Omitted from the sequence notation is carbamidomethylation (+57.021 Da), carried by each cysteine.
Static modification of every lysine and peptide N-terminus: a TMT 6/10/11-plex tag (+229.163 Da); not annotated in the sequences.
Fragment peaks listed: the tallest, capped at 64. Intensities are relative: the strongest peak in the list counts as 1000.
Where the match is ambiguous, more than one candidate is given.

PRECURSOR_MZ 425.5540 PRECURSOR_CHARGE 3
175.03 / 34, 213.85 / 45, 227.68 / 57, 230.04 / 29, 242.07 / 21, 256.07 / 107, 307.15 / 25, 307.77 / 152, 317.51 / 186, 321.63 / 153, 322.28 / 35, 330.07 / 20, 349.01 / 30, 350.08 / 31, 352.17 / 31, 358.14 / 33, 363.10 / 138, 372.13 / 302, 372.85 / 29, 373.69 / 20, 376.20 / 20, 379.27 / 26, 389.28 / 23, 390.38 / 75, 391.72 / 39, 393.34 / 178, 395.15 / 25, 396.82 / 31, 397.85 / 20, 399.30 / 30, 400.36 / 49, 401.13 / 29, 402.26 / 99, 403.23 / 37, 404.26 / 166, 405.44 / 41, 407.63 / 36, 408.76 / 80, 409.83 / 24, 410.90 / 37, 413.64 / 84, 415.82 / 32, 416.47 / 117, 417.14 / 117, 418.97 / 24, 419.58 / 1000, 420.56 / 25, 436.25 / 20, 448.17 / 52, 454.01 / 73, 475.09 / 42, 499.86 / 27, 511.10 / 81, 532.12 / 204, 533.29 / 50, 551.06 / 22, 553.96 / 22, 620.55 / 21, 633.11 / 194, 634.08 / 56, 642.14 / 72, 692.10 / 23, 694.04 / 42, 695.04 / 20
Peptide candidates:
1. SHGMTGAQTR: near certain, 99%
PTMs: only the fixed ones
Chemical formula: C48[13C]4H88N17[15N]O17S
Calculated monoisotopic mass: 1273.6400 Da
Precursor mass error: +0.1 ppm
Explained intensity: 60%
Protein match: Bridge-like lipid transfer protein family member 1 (Bltp1, A2AAE1)
Position in protein: 3008-3017
Taxon: Mus musculus
Observed mass: 1273.640 Da
Order not shown by the fragments: S1-H2, Q8-T9
Matched peaks:
175.03 / 34 = y1, 213.85 / 45 = ?, 227.68 / 57 = ?, 230.04 / 29 = ?, 242.07 / 21 = ?, 256.07 / 107 = b3(2+), 307.15 / 25 = ?, 307.77 / 152 = ?, 317.51 / 186 = y6(2+), 321.63 / 153 = b4(2+), 322.28 / 35 = ?, 330.07 / 20 = ?, 349.01 / 30 = ?, 350.08 / 31 = ?, 352.17 / 31 = ?, 358.14 / 33 = ?, 363.10 / 138 = b5-H2O(2+), 372.13 / 302 = b5(2+), 372.85 / 29 = ?, 373.69 / 20 = ?, 376.20 / 20 = ?, 379.27 / 26 = ?, 389.28 / 23 = ?, 390.38 / 75 = ?, 391.72 / 39 = ?, 393.34 / 178 = ?, 395.15 / 25 = ?, 396.82 / 31 = ?, 397.85 / 20 = ?, 399.30 / 30 = ?, 400.36 / 49 = ?, 401.13 / 29 = ?, 402.26 / 99 = y8-H2O(2+), 403.23 / 37 = ?, 404.26 / 166 = y3, 405.44 / 41 = y3 iso1, 407.63 / 36 = ?, 408.76 / 80 = ?, 409.83 / 24 = ?, 410.90 / 37 = ?, 413.64 / 84 = ?, 415.82 / 32 = ?, 416.47 / 117 = ?, 417.14 / 117 = ?, 418.97 / 24 = ?, 419.58 / 1000 = parent-H2O(3+), 420.56 / 25 = ?, 436.25 / 20 = ?, 448.17 / 52 = ?, 454.01 / 73 = b2, 475.09 / 42 = y4, 499.86 / 27 = ?, 511.10 / 81 = b3, 532.12 / 204 = y5, 533.29 / 50 = y5 iso1, 551.06 / 22 = ?, 553.96 / 22 = ?, 620.55 / 21 = ?, 633.11 / 194 = y6, 634.08 / 56 = y6 iso1, 642.14 / 72 = b4, 692.10 / 23 = ?, 694.04 / 42 = ?, 695.04 / 20 = ?

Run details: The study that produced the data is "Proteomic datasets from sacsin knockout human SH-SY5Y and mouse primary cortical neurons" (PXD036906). This one is from Mus musculus. Digestion enzyme: trypsin. Tandem mass spectra were obtained by CID. The fragment scans are low resolution (about ±0.5 m/z).